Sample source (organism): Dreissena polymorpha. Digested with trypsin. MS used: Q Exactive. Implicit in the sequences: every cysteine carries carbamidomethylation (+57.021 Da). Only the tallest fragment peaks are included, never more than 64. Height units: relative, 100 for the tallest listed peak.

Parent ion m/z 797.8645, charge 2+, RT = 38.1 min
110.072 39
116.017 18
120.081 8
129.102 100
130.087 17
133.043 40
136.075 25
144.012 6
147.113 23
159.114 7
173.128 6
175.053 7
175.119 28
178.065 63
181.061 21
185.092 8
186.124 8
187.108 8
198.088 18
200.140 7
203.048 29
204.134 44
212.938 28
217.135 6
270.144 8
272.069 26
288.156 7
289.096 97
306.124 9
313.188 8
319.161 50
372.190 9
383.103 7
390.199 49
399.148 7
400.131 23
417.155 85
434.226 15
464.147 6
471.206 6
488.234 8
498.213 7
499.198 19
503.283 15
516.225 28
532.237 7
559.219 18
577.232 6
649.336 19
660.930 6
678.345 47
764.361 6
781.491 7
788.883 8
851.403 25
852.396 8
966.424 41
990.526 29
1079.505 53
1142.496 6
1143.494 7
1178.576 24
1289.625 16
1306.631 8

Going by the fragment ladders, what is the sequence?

The precursor at m/z 797.8645 with charge 2+ has a neutral mass of 1593.714 Da.

y series, read from the C-terminus, beginning at water plus a proton (19.018):
y1 147.113: +128.095 = K
y2 204.134: +57.021 = G
y3 319.161: +115.027 = a gap consistent with D
y4 390.199: +71.038 = A
y5 503.283: +113.084 = L/I
y7 764.361: +261.078 = a gap (could be C(+57.02) + T, or M(+15.99) + N, in either order)
y8 851.403: +87.042 = S
y9 966.424: +115.021 = D
y10 1079.505: +113.081 = L/I
y11 1178.576: +99.071 = V
y12 1306.631: +128.055 = Q
Remaining mass between the last y ion and MH+: 288.09 = a gap (could be C(+57.02) + Q, in either order)

The b series goes from the N-terminus, and its starting value is a proton (1.007):
b2 289.096: +288.089 = a gap (could be C(+57.02) + Q, in either order)
b3 417.155: +128.059 = Q
b4 516.225: +99.070 = V

Combined: [288.089]QVLDS[261.078]LA[115.027]GK. These steps give only the mass of each gap. I and L are not distinguished.

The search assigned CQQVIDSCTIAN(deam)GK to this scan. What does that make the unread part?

288.089 Da is C(cam)Q, whose residues add up to 288.089.
261.078 Da is C(cam)T, whose residues add up to 261.078.
115.027 Da is N(deam), whose residues add up to 115.027.
Its calculated mass is 1593.713 Da, and the precursor gives 1593.714.

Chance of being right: 99%
Fragment assignments:
129.102	y1-H2O
130.087	y1-NH3
133.043	a1
147.113	y1
186.124	y2-H2O
187.108	y2-NH3
204.134	y2
272.069	b2-NH3
289.096	b2
319.161	y3
372.190	y4-H2O
390.199	y4
399.148	b3-H2O
400.131	b3-NH3
417.155	b3
464.147	DSCT internal
498.213	b4-H2O
499.198	b4-NH3
503.283	y5
516.225	b4
764.361	y7
851.403	y8
966.424	y9
1079.505	y10
1178.576	y11
1306.631	y12